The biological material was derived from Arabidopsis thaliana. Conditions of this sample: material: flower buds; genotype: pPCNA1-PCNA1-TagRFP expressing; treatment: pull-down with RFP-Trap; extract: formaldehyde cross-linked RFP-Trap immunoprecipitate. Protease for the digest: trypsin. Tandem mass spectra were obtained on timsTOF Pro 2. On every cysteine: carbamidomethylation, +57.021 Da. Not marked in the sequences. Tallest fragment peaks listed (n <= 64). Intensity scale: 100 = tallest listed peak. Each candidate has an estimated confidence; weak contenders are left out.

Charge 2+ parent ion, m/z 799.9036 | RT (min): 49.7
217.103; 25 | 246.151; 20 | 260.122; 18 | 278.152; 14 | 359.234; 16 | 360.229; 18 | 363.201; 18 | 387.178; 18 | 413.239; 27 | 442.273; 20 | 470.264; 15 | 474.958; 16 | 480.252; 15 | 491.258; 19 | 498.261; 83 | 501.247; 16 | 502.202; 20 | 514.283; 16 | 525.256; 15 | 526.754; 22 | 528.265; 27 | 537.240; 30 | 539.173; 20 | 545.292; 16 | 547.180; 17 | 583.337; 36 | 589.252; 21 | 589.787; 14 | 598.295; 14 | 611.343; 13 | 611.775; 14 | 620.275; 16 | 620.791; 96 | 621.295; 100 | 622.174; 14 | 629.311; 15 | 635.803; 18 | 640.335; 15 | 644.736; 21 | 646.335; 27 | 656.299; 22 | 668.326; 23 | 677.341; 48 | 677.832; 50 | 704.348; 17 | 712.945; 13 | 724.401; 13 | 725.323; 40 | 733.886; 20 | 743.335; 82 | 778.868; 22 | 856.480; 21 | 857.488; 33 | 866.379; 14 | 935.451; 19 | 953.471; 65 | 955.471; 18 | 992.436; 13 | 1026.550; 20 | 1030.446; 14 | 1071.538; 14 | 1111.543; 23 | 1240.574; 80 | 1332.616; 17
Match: STSQH[+15.9949]VSPITGEILN
Conf.: 70%
Ions assigned: 621.295 = b12++ iso1 | 620.791 = b12++ | 498.261 = internal PITGE | 743.335 = b7+ | 1240.574 = b12+ | 953.471 = b9+ | 677.341 = b13++ | 725.323 = b7-H2O+ | 528.265 = y5-NH3+ | 413.239 = internal GEIL | 646.335 = y6+ | 1111.543 = b11+ | 668.326 = b13-H2O++ | 656.299 = b6+ | 856.480 = y8+ | 733.886 = b14++ | 935.451 = b9-H2O+ | 545.292 = y5+ | 359.234 = y3+ | 629.311 = y6-NH3+ | 470.264 = y4-H2O+ | 611.343 = internal PITGEI